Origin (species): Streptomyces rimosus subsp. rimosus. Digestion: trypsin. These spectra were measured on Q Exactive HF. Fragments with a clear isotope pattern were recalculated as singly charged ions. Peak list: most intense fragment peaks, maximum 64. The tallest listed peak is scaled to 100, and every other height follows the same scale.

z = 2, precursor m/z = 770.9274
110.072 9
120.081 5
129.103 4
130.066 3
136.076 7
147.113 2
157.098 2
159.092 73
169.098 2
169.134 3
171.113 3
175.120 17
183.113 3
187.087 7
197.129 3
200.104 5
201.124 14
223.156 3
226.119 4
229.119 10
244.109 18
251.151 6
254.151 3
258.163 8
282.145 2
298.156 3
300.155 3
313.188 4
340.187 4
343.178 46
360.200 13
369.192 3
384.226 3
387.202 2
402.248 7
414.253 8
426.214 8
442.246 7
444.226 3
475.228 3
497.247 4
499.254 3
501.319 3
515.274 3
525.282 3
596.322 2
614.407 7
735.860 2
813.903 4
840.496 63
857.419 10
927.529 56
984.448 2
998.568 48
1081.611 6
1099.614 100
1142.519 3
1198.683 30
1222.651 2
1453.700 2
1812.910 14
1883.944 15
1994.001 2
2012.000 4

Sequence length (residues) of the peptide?
15 residues long.

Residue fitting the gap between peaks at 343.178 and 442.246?
The distance between the peaks is 99.068, which fits the residue mass of valine (V), 99.068.

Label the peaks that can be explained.
129.103 [a2] | 157.098 [b2] | 159.092 [immonium W] | 171.113 [AV internal] | 175.120 [y1] | 183.113 [VT-H2O internal] | 201.124 [VT internal] | 244.109 [GW internal] | 340.187 [PEL internal] | 343.178 [b3] | 369.192 [WVT-H2O internal] | 387.202 [WVT internal] | 402.248 [y4] | 414.253 [a4] | 442.246 [b4] | 444.226 [GWVT internal] | 501.319 [y5] | 525.282 [b5-H2O] | 596.322 [b6-H2O] | 840.496 [y8] | 927.529 [y9] | 998.568 [y10] | 1081.611 [y11-H2O] | 1099.614 [y11] | 1198.683 [y12]

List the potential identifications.
VGWVTASPELVGAVR
P(correct): 99%

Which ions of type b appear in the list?
b2, b3 and b4.

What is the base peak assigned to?
What appears at m/z 1099.614 is y11, namely the last 11 residues (TASPELVGAVR), charge 1+.

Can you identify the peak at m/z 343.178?
The peak at m/z 343.178 belongs to b3, i.e. the first 3 residues (VGW), charge 1+.